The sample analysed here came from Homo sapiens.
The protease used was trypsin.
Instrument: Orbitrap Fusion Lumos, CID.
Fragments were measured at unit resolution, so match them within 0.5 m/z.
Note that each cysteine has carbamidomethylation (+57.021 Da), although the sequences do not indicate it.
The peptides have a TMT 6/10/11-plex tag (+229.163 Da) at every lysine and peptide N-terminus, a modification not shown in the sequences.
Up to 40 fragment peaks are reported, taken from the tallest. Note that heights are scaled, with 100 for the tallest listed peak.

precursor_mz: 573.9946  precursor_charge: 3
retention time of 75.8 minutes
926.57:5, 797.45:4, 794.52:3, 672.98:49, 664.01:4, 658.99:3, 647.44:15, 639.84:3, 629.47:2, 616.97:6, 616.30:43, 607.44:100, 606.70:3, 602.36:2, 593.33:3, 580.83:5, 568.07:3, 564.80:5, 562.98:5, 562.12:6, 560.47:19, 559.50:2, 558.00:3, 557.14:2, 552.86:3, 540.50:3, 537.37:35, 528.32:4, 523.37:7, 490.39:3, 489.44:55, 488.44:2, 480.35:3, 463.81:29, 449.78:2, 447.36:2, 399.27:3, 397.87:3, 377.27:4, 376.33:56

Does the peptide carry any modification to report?
Nope.

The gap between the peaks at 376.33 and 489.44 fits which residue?
The distance between the peaks is 113.11, which fits the residue mass of leucine or isoleucine (L/I), 113.08.

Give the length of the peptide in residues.
It has 11 residues.

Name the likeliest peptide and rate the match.
HITSEEFSALK
Confidence in the match: 99%

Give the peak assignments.
y1 376.33; y2 489.44; y3 560.47; y4 647.44; y5 794.52; y5++ 397.87; b2 480.35; b5 797.45; b5++ 399.27; b6 926.57; b6++ 463.81; b7++ 537.37; b8++ 580.83; b9++ 616.30; b10++ 672.98; y4-H2O 629.47; b9-H2O++ 607.44; y1 isotope 377.27; y2 isotope 490.39

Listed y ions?
y1, y2, y3, y4 and y5.

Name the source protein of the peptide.
Phosphatidylinositol-3,5-bisphosphate 3-phosphatase MTMR14 (MTMR14, Q8NCE2), residues 399 to 409.